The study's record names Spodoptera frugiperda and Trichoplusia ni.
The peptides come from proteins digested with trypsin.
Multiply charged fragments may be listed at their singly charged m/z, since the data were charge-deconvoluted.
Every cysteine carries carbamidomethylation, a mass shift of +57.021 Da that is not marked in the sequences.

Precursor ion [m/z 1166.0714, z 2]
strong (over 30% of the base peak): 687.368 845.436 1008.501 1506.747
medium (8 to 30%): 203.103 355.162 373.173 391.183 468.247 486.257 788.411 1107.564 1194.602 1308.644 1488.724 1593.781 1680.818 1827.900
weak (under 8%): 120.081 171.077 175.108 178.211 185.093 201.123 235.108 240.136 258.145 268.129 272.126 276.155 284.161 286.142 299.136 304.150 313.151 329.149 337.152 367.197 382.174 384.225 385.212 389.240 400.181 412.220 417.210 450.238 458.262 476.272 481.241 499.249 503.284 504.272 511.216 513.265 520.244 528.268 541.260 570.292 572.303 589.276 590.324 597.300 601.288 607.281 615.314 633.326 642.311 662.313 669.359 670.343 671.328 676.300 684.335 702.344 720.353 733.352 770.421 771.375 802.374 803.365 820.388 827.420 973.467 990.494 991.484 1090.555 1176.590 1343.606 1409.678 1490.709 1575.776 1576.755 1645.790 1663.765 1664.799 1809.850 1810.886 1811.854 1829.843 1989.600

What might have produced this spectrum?
TTTSIFSSPTNSVYGTPSNLEK
Reliability: confident
Other contenders: nothing close

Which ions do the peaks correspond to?
276.16: y2+, 389.24: y3+, 503.28: y4+, 687.37: y6+, 788.41: y7+, 845.44: y8+, 1008.50: y9+, 1107.56: y10+, 1194.60: y11+, 1308.64: y12+, 1409.68: y13+, 1506.75: y14+, 1593.78: y15+, 1680.82: y16+, 1827.90: y17+, 203.10: b2+, 304.15: b3+, 391.18: b4+, 504.27: b5+, 258.15: y2-H2O+, 572.30: y5-H2O+, 669.36: y6-H2O+, 670.34: y6-NH3+, 827.42: y8-H2O+, 990.49: y9-H2O+, 991.48: y9-NH3+, 1090.56: y10-NH3+, 1176.59: y11-H2O+, 1488.72: y14-H2O+, 1575.78: y15-H2O+, 1576.76: y15-NH3+, 1663.77: y16-NH3+, 1809.85: y17-H2O+, 185.09: b2-H2O+, 286.14: b3-H2O+, 373.17: b4-H2O+, 486.26: b5-H2O+, 633.33: b6-H2O+, 720.35: b7-H2O+, 1811.85: b18-NH3+, 175.11: a2+, 476.27: a5+, 201.12: internal SI, 235.11: internal FS, 272.13: internal SSP, 299.14: internal PSN, 313.15: internal PTN, 400.18: internal SPTN, 412.22: internal PSNL, 499.25: internal PTNSV, 541.26: internal PSNLE, 662.31: internal PTNSVY, 120.08: Imm-F

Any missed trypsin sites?
Missed cleavages: none.

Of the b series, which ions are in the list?
b2, b3, b4 and b5.

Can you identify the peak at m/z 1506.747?
m/z 1506.747 is due to y14+, that is, the last 14 residues (PTNSVYGTPSNLEK), charge 1+.